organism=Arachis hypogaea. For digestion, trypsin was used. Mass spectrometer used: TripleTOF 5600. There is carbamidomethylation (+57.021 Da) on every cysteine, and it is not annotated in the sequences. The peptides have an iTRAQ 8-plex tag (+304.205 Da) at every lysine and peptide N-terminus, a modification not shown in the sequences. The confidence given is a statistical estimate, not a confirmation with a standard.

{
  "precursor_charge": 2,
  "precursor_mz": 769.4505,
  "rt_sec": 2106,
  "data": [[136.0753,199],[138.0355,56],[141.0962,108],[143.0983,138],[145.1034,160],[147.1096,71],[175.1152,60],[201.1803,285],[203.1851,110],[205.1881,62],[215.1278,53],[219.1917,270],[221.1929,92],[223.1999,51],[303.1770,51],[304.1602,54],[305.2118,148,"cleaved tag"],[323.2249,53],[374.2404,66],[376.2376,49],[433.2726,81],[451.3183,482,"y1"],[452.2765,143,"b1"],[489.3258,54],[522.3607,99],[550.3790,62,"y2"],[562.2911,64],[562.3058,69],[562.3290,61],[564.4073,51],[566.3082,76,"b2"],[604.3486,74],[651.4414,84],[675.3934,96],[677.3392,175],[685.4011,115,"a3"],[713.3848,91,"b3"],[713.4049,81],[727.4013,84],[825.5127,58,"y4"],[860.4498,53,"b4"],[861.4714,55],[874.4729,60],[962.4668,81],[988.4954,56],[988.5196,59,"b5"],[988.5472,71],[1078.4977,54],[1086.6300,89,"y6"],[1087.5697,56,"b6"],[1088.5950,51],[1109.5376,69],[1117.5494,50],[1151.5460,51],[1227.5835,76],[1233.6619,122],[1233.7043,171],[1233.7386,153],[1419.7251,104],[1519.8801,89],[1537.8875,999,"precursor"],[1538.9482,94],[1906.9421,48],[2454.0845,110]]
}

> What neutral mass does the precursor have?
Neutral mass: 1536.886 Da; formula: (m/z − 1.00728) × 2.

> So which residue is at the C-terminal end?
It is lysine (K).

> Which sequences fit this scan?
FNFFQVK, 0.98

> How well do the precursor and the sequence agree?
Taking 769.4530 as the calculated m/z, the error equals -3.2 ppm.

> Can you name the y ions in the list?
y1, y2, y4 and y6.

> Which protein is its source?
Peptidase M16C associated domain-containing protein (Ahy_A09g044769, A0A445BKQ6), residues 1077 to 1083; the same sequence is also encoded elsewhere (other genes: 1).